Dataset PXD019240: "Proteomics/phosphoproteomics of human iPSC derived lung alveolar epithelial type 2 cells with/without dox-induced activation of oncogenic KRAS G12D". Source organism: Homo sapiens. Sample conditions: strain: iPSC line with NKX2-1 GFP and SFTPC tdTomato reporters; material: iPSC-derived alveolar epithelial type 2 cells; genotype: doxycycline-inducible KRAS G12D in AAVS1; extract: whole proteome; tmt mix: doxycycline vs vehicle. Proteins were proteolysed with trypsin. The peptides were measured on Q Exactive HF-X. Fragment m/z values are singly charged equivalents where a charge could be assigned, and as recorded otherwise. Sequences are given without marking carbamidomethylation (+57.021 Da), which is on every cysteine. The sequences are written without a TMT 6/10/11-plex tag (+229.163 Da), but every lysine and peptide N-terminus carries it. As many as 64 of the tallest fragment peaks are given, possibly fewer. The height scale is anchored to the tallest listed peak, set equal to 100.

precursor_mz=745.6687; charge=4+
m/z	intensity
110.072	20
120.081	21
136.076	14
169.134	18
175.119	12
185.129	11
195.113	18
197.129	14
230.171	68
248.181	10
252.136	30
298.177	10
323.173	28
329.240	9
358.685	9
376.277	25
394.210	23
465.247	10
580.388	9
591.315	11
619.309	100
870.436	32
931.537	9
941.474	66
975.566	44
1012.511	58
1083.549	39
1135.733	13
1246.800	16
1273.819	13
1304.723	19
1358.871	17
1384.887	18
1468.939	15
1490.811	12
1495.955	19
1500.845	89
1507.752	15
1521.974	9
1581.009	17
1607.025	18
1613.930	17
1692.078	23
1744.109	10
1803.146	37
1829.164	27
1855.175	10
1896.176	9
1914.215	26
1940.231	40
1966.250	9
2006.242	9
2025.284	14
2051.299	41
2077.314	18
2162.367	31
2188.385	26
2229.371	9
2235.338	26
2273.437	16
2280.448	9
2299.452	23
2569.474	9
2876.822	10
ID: NSGMPPGAAAIAVLPVTLDTPMNRK
Reliability: good
Formula: C125[13C]8H225N33[15N]2O37S2 | Theoretical neutral mass: 2978.6451 Da | Precursor mass error: +0.2 ppm | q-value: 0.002 | Protein's organism: Homo sapiens | Measured neutral mass: 2978.646 Da | Residues the ladder does not order: N1-M4, P5-G7, I11-V13, P15-V16, T17-D19, T20-R24
Matched peaks: y1 = 376.28; y6 = 975.57; y9 = 1304.72; y11 = 1500.85; y12 = 1613.93; b4 = 619.31; b7 = 870.44; b8 = 941.47; b9 = 1012.51; b10 = 1083.55; a4 = 591.32; int PPG = 252.14; int PVT = 298.18; int PPGA = 323.17; int PPGAA = 394.21; int PPGAAA = 465.25; tag ion = 230.17